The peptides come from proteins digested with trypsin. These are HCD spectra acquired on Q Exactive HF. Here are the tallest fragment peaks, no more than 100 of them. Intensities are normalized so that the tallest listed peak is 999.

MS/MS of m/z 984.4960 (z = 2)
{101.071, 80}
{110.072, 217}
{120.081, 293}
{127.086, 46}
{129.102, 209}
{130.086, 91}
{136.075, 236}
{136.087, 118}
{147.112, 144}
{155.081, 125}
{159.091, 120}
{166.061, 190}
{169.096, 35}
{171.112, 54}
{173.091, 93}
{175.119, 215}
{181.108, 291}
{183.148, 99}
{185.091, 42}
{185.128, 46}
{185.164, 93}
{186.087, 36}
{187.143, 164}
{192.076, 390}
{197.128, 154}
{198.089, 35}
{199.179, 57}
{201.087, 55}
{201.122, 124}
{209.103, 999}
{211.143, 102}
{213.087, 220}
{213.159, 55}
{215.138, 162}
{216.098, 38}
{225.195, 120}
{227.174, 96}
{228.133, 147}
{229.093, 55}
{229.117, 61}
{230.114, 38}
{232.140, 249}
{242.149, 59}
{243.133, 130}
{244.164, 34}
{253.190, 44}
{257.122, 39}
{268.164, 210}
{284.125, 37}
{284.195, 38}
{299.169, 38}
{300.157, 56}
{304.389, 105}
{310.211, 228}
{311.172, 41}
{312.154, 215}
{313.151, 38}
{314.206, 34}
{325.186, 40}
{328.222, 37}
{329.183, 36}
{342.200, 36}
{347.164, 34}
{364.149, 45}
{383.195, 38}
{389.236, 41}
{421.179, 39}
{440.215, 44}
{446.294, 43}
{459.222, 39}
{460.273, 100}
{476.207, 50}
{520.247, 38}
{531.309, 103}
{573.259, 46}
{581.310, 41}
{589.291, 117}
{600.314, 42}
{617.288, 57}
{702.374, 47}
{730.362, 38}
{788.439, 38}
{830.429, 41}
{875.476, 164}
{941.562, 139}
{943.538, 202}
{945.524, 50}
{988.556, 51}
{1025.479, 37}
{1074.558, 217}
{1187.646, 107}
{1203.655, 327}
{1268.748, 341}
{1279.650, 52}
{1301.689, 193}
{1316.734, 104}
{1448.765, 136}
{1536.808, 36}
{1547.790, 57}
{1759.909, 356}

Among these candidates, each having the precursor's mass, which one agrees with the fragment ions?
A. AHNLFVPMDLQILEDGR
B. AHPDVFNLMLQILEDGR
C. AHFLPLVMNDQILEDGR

Answer B: AHPDVFNLMLQILEDGR.

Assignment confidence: fairly high, 90%
Annotation: 101.071 [Q immonium], 110.072 [H immonium], 120.081 [F immonium], 175.119 [y1], 181.108 [a2], 209.103 [b2], 232.140 [y2], 312.154 [internal-PDV], 347.164 [y3], 421.179 [b4], 459.222 [internal-PDVF], 476.207 [y4], 520.247 [b5], 589.291 [y5], 702.374 [y6], 830.429 [y7], 1025.479 [b9], 1074.558 [y9], 1187.646 [y10], 1301.689 [y11], 1448.765 [y12], 1759.909 [y15]